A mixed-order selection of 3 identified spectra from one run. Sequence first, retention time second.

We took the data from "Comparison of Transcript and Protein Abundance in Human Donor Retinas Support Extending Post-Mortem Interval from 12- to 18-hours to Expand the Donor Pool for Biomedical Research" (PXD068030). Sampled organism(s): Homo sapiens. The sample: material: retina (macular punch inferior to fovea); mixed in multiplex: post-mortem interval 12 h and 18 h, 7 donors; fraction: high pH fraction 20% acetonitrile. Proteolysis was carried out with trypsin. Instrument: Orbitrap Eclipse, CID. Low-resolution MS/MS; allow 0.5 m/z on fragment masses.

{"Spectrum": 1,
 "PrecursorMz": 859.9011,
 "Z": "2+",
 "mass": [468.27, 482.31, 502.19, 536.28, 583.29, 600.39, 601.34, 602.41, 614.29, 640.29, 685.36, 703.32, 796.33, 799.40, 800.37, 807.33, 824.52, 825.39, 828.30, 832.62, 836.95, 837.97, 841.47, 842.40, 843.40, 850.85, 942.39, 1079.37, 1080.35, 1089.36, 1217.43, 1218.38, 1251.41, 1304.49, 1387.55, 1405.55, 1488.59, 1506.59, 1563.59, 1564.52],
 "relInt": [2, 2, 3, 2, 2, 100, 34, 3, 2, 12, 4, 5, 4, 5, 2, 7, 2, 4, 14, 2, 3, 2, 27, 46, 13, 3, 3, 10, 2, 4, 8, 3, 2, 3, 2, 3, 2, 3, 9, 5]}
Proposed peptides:
1. (+304.21)-YGDGGSTFQSTTGH 99%
Peaks accounted for: 468.27: b1+ | 502.19: y5+ | 640.29: b3+ | 841.47: b6+ | 850.85: precursor-H2O++ | 942.39: b7+ | 1079.37: y11+ | 1080.35: y11+ M+1 | 1089.36: b8+ | 1217.43: b9+ | 1218.38: b9+ M+1 | 1251.41: y13+ | 1304.49: b10+ | 1387.55: b11-H2O+ | 1405.55: b11+ | 1488.59: b12-H2O+ | 1506.59: b12+ | 1563.59: b13+ | 1564.52: b13+ M+1
tR = 36.1 min

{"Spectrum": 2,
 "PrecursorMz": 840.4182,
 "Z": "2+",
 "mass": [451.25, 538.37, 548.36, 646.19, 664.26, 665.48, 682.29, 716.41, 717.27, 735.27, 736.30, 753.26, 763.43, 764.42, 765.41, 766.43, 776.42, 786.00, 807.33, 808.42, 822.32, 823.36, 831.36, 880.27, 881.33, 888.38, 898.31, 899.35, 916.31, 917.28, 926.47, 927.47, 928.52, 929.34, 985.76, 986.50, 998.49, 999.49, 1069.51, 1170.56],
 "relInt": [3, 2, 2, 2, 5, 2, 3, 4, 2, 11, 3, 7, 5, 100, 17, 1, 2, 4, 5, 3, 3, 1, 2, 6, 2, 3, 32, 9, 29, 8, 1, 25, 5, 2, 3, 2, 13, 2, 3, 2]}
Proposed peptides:
1. TFTC(+57.02)TAAYPESK(+304.21) 99%
Peaks accounted for: 451.25: y1+ | 538.37: y2+ | 664.26: b6-H2O+ | 682.29: b6+ | 716.41: y10++ | 735.27: b7-H2O+ | 736.30: b7-H2O+ M+1 | 753.26: b7+ | 764.42: y4+ | 765.41: y4+ M+1 | 888.38: a8+ | 898.31: b8-H2O+ | 899.35: b8-H2O+ M+1 | 916.31: b8+ | 917.28: b8+ M+1 | 927.47: y5+ | 928.52: y5+ M+1 | 998.49: y6+ | 999.49: y6+ M+1 | 1069.51: y7+
tR = 39.6 min

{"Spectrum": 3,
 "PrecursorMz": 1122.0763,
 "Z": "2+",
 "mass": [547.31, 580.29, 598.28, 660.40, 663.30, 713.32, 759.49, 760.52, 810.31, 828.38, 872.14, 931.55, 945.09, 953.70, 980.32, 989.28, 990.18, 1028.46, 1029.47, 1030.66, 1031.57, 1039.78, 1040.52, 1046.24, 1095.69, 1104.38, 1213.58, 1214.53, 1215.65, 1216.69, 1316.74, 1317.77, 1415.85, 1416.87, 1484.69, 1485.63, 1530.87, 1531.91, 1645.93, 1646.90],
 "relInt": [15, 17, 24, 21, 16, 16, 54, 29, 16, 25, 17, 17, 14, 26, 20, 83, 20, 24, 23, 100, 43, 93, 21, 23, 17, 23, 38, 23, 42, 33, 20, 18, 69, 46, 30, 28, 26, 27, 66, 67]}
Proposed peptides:
1. (+304.21)-EILVGDVGQTVDDPYATF 99%
Peaks accounted for: 547.31: b2+ | 580.29: y5-H2O+ | 598.28: y5+ | 660.40: b3+ | 713.32: y6+ | 759.49: b4+ | 760.52: b4+ M+1 | 810.31: y7-H2O+ | 828.38: y7+ | 931.55: b6+ | 1028.46: y9+ | 1030.66: b7+ | 1031.57: b7+ M+1 | 1213.58: y11+ | 1214.53: y11+ M+1 | 1215.65: b9+ | 1216.69: b9+ M+1 | 1316.74: b10+ | 1317.77: b10+ M+1 | 1415.85: b11+ | 1416.87: b11+ M+1 | 1484.69: y14+ | 1485.63: y14+ M+1 | 1530.87: b12+ | 1531.91: b12+ M+1 | 1645.93: b13+ | 1646.90: b13+ M+1
tR = 96.5 min